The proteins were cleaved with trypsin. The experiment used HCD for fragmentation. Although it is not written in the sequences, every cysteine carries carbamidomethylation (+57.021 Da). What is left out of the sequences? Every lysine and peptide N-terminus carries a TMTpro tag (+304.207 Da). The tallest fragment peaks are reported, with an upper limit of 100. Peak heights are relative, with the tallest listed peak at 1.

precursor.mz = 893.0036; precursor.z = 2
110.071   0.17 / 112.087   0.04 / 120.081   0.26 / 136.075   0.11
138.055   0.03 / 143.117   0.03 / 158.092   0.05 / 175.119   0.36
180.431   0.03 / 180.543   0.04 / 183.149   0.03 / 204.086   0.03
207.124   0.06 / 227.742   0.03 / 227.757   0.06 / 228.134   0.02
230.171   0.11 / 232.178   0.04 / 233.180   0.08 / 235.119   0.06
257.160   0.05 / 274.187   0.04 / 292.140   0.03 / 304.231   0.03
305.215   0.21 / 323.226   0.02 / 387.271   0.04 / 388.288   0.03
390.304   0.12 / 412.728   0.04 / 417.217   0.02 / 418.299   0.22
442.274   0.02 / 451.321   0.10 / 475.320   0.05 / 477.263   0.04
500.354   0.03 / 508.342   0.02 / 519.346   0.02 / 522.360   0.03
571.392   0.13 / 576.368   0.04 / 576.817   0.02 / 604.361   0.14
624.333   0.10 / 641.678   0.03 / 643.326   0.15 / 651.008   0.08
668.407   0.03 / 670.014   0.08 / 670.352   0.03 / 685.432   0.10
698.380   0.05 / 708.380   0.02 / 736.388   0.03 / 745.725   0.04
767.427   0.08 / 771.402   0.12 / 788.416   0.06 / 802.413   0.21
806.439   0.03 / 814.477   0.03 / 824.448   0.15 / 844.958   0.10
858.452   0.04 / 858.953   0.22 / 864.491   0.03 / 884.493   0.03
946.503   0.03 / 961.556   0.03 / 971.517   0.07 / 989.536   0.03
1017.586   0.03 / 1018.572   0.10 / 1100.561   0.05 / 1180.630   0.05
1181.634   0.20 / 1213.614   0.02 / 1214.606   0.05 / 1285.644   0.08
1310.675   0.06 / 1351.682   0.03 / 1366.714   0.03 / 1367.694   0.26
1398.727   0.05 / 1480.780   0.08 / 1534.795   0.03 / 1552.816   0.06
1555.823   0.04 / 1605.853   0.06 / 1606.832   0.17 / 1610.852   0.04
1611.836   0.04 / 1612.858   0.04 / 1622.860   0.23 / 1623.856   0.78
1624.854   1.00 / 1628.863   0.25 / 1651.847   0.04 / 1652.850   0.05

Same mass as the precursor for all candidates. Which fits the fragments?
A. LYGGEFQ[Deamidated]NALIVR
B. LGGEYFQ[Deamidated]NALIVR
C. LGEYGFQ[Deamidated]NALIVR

LGEYGFQ[Deamidated]NALIVR, labeled C. b and y ions matched: 17 for A, 19 for B and 22 for C.

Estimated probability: 0.90
Ion assignments: [(175.119, "y1+"), (274.187, "y2+"), (387.271, "y3+"), (500.354, "y4+"), (571.392, "y5+"), (685.432, "y6+"), (814.477, "y7+"), (961.556, "y8+"), (1018.572, "y9+"), (1181.634, "y10+"), (1310.675, "y11+"), (1367.694, "y12+"), (418.299, "b1+"), (475.320, "b2+"), (604.361, "b3+"), (767.427, "b4+"), (824.448, "b5+"), (971.517, "b6+"), (1100.561, "b7+"), (1214.606, "b8+"), (1285.644, "b9+"), (1398.727, "b10+"), (158.092, "y1-NH3+"), (257.160, "y2-NH3+"), (668.407, "y6-NH3+"), (806.439, "b5-H2O+"), (390.304, "a1+"), (576.368, "a3+"), (884.493, "parent-NH3++"), (112.087, "immonium R-NH3"), (120.081, "immonium F"), (136.075, "immonium Y"), (305.215, "tag ion")]